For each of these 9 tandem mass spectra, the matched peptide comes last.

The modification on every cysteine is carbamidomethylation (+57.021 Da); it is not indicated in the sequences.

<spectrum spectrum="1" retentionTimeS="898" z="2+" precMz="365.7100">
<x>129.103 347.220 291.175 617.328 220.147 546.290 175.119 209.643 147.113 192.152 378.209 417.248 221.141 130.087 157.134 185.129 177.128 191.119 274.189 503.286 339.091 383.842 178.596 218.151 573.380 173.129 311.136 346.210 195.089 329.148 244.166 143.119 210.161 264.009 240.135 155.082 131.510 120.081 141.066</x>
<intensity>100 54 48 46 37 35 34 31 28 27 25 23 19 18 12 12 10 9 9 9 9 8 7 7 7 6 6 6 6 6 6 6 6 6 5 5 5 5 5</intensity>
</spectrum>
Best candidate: IAEAQAK
How sure: 99%
Other candidates: n/a
Theoretical neutral mass: 729.4021 Da
Protein match: Arginine and glutamate-rich protein 1 (ARGLU1, Q9NWB6)
Precursor neutral mass: 729.405 Da
Stretches of unproven order: none
What each peak is:
ion	m/z
y1-H2O	129.103
y6	617.328
y5	546.290
y1	147.113
y4	417.248
y1-NH3	130.087
a2	157.134
b2	185.129
y2	218.151
internal-EAQ-H2O	311.136
y3	346.210
internal-EAQ	329.148

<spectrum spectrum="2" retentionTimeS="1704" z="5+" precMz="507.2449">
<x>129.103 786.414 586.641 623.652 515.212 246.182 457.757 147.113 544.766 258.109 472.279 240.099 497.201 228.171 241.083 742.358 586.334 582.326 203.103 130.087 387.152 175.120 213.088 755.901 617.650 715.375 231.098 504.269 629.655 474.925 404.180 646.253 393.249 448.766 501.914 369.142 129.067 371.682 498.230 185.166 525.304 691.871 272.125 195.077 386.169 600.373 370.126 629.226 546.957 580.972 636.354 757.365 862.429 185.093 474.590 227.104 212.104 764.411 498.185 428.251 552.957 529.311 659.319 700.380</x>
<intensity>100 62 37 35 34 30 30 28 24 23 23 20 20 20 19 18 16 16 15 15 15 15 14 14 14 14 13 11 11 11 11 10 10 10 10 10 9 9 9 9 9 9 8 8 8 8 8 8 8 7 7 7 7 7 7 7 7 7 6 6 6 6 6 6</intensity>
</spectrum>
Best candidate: QEEQMETEQQNKDEGKKPEVK
How sure: 99%
Other candidates: n/a
Theoretical neutral mass: 2531.1810 Da
Protein match: PC4 and SFRS1-interacting protein (PSIP1, O75475)
Precursor neutral mass: 2531.188 Da
Stretches of unproven order: Q1-E2, N11-E14, G15-K16, P18-E19
What each peak is:
ion	m/z
y1-H2O	129.103
y15+++	586.641
b4	515.212
y2	246.182
y1	147.113
b2	258.109
y4	472.279
b2-H2O	240.099
b4-H2O	497.201
y2-H2O	228.171
b2-NH3	241.083
y1-NH3	130.087
b3	387.152
y13-NH3++	755.901
y16+++	629.655
b5	646.253
y7++	393.249
y8-H2O++	448.766
b3-H2O	369.142
y12-NH3++	691.871
internal-EQQ	386.169
y5	600.373
b3-NH3	370.126
b5-NH3	629.226
y11++	636.354
y13++	764.411
b4-NH3	498.185
y14+++	552.957
y12++	700.380

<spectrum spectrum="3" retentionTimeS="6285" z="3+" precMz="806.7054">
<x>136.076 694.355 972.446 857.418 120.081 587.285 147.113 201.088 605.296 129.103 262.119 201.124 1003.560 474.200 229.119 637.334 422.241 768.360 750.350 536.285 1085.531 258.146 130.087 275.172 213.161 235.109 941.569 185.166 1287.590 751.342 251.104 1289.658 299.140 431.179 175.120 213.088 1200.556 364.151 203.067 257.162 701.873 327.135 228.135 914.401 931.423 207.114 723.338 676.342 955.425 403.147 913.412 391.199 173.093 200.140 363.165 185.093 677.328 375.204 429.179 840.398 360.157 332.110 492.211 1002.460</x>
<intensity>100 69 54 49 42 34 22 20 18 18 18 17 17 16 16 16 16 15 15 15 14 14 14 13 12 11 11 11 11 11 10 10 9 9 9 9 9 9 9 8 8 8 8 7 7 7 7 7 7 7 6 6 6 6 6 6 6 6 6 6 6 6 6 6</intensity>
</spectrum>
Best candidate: ETFNLYYAESDLDYGTNFQK
How sure: 90%
Other candidates: n/a
Theoretical neutral mass: 2417.0699 Da
Protein match: Ephrin type-A receptor 2 (EPHA2, P29317)
Precursor neutral mass: 2417.094 Da
Stretches of unproven order: E1-N4
What each peak is:
ion	m/z
Imm-Y	136.076
y6	694.355
y8	972.446
y7	857.418
Imm-F	120.081
b5-H2O	587.285
y1	147.113
internal-AE	201.088
b5	605.296
y1-H2O	129.103
internal-FN	262.119
internal-DL-CO	201.124
b4-H2O	474.200
internal-DL	229.119
y5	637.334
y3	422.241
b6	768.360
b6-H2O	750.350
y4	536.285
y9	1085.531
y2-NH3	258.146
y1-NH3	130.087
y2	275.172
internal-YA	235.109
y11	1287.590
internal-YY-CO	299.140
internal-SDLD	431.179
b2-H2O	213.088
y10	1200.556
internal-YAE	364.151
internal-SD	203.067
y2-H2O	257.162
internal-YY	327.135
internal-NL	228.135
b7-NH3	914.401
b7	931.423
internal-YA-CO	207.114
y6-H2O	676.342
y8-NH3	955.425
internal-AESD	403.147
b7-H2O	913.412
internal-NLY	391.199
internal-AE-CO	173.093
internal-NL-CO	200.140
internal-TFN	363.165
y6-NH3	677.328
internal-FNL	375.204
y7-NH3	840.398
b3-H2O	360.157
internal-ESD	332.110
b4	492.211
b8	1002.460

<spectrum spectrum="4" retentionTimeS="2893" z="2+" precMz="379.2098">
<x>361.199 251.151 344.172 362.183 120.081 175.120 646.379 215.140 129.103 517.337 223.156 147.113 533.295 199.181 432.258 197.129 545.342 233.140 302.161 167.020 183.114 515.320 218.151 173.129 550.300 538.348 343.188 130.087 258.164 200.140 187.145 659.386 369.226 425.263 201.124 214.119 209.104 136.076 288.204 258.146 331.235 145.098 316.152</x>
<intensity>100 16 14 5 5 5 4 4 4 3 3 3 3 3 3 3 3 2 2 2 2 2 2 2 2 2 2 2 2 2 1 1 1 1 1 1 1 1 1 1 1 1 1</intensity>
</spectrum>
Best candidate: [Gln->pyro-Glu]-QSIDALK
How sure: 85%
Other candidates: n/a
Theoretical neutral mass: 756.4018 Da
Protein match: Eukaryotic translation initiation factor 5B (EIF5B, O60841)
Precursor neutral mass: 756.405 Da
Stretches of unproven order: S2-D4, A5-L6
What each peak is:
ion	m/z
y6	646.379
y1-H2O	129.103
y1	147.113
y1-NH3	130.087
y3	331.235

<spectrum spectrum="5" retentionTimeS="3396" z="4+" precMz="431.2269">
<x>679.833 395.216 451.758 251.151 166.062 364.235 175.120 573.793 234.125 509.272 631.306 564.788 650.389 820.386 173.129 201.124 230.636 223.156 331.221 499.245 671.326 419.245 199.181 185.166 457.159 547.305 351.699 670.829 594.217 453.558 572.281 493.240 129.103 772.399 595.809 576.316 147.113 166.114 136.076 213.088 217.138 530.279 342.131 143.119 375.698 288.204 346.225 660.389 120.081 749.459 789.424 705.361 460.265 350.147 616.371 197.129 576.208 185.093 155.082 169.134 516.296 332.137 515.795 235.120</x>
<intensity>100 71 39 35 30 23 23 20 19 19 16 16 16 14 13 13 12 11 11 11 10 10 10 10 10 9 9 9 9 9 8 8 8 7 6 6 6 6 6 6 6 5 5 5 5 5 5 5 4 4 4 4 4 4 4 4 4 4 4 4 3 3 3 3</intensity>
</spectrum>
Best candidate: LIHPDEDISLEERR
How sure: 99%
Other candidates: n/a
Theoretical neutral mass: 1720.8744 Da
Protein match: BUB3-interacting and GLEBS motif-containing protein ZNF207 (ZNF207, O43670)
Precursor neutral mass: 1720.878 Da
Stretches of unproven order: L10-E11
What each peak is:
ion	m/z
y11++	679.833
y6++	395.216
y7++	451.758
internal-IH	251.151
b3	364.235
y1	175.120
y9++	573.793
y8++	509.272
y10++	631.306
y9-H2O++	564.788
b7	820.386
internal-IS-CO	173.129
internal-IS	201.124
y3++	230.636
internal-IH-CO	223.156
y2	331.221
y12+++	499.245
y11-NH3++	671.326
a2	199.181
internal-PDED	457.159
y5++	351.699
y11-H2O++	670.829
y11+++	453.558
y4-NH3	572.281
y6-NH3	772.399
b5	576.316
y2++	166.114
internal-PD	213.088
internal-PDE	342.131
b3-H2O	346.225
y6	789.424
b6	705.361
y3	460.265
internal-HPD	350.147
internal-PD-CO	185.093
internal-HP	235.120

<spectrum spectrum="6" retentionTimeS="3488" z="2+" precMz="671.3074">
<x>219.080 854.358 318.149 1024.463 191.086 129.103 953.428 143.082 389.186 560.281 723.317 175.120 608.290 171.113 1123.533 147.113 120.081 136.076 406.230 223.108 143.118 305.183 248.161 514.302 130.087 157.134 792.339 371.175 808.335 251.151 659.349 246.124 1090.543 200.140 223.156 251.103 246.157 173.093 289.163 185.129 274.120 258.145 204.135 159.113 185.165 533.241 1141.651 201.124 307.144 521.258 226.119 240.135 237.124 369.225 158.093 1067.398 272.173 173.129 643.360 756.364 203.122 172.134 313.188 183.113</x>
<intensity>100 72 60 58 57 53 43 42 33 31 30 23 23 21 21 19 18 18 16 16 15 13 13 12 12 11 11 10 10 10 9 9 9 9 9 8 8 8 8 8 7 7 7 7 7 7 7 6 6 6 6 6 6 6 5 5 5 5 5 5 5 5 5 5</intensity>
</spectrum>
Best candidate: SMVAVMDSDTTGK
How sure: 99%
Other candidates: n/a
Theoretical neutral mass: 1340.5952 Da
Protein match: Calpain small subunit 1 (CAPNS1, P04632)
Precursor neutral mass: 1340.600 Da
Stretches of unproven order: S1-M2
What each peak is:
ion	m/z
b2	219.080
y8	854.358
b3	318.149
y10	1024.463
a2	191.086
y1-H2O	129.103
y9	953.428
b4	389.186
y7	723.317
y6	608.290
internal-VA	171.113
y11	1123.533
y1	147.113
y4	406.230
internal-VA-CO	143.118
y3	305.183
y1-NH3	130.087
b4-H2O	371.175
y2	204.135
y5	521.258

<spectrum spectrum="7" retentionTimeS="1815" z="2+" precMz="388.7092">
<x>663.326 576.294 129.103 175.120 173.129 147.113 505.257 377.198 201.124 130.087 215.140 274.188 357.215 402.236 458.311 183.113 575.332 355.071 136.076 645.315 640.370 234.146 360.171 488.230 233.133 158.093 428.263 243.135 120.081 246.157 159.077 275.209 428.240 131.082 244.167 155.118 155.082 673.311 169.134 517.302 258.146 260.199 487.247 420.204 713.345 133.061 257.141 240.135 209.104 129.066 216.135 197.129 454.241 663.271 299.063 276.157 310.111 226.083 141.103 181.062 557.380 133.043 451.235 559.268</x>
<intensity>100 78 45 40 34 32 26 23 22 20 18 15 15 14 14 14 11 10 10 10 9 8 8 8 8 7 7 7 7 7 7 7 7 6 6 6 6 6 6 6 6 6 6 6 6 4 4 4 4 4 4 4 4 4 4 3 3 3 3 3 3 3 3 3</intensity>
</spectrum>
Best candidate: LSGLCAR
How sure: 90%
Other candidates: n/a
Theoretical neutral mass: 775.4011 Da
Precursor neutral mass: 775.404 Da
Stretches of unproven order: L4-C5
What each peak is:
ion	m/z
y6	663.326
y5	576.294
y1	175.120
a2	173.129
b2	201.124
b2-H2O	183.113
y6-H2O	645.315
y1-NH3	158.093
y2	246.157
b3	258.146
b3-H2O	240.135
Imm-C(cam)	133.043
y5-NH3	559.268

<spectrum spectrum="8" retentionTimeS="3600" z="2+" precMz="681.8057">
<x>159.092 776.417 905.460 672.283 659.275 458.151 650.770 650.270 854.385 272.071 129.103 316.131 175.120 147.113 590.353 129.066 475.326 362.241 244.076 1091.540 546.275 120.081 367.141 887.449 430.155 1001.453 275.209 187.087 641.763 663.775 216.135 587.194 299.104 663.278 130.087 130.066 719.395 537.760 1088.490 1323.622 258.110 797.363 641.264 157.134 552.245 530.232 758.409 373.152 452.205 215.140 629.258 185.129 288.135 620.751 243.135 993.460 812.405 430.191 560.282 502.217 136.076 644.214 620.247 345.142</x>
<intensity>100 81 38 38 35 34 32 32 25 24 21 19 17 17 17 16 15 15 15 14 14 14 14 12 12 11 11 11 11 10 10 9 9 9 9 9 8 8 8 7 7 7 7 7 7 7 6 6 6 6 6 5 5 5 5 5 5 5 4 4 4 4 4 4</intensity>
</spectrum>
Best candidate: [Gln->pyro-Glu]-QCWEGEDLSKK
How sure: 99%
Other candidates: n/a
Theoretical neutral mass: 1361.5922 Da
Protein match: Interleukin-13 receptor subunit alpha-2 (IL13RA2, Q14627)
Precursor neutral mass: 1361.597 Da
Stretches of unproven order: Q1-C2
What each peak is:
ion	m/z
Imm-W	159.092
y7	776.417
y8	905.460
b3	458.151
b2	272.071
y1-H2O	129.103
internal-WE	316.131
y1	147.113
y5	590.353
y4	475.326
y3	362.241
a2	244.076
y9	1091.540
y9++	546.275
y8-H2O	887.449
a3	430.155
y2	275.209
internal-SK	216.135
b4	587.194
y1-NH3	130.087
y6	719.395
y9-NH3++	537.760
y7-H2O	758.409
internal-WEG	373.152
internal-WE-CO	288.135
b5	644.214

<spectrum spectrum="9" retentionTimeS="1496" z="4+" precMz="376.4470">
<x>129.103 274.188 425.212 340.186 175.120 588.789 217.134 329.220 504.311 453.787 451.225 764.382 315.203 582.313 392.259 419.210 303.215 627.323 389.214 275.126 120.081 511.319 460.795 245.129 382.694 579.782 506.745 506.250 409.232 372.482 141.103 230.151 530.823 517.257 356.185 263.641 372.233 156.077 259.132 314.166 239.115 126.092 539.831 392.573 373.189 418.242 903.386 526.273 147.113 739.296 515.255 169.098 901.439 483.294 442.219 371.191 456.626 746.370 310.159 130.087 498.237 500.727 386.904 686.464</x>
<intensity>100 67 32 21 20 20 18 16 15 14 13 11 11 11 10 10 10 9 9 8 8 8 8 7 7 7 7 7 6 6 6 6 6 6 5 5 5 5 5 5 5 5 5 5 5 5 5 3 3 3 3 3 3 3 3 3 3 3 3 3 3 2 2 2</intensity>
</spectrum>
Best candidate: TKPFQHHTHDVR
How sure: 99%
Other candidates: n/a
Theoretical neutral mass: 1501.7538 Da
Protein match: U3 small nucleolar RNA-associated protein 4 homolog (UTP4, Q969X6)
Precursor neutral mass: 1501.759 Da
Stretches of unproven order: T1-K2
What each peak is:
ion	m/z
y2	274.188
y10+++	425.212
y1	175.120
y9++	588.789
y7++	451.225
y6	764.382
y5	627.323
y3	389.214
Imm-F	120.081
y6++	382.694
y9-H2O++	579.782
y8-NH3++	506.745
y8-H2O++	506.250
b2	230.151
y4++	263.641
y5++	314.166
internal-PFQ	373.189
y4	526.273
y8++	515.255
y7	901.439
y7-H2O++	442.219
y6-H2O	746.370

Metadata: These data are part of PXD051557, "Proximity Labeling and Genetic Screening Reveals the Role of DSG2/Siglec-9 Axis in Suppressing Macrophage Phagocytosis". The sample was taken from Homo sapiens. The study seeks cell-surface ligands of the immunosuppressive receptor Siglec-9 on A375 melanoma cells by APEX2 proximity labeling with a dimeric Siglec-9–APEX2–Fc bait, compared with a sialic acid-binding-deficient mutant bait, followed by streptavidin enrichment and label-free proteomics. Hits were cross-checked with CRISPR knockout screening, identifying DSG2 as a key ligand. Enzyme used for proteolysis: trypsin. Acquisition details: instrument Q Exactive, fragmentation HCD.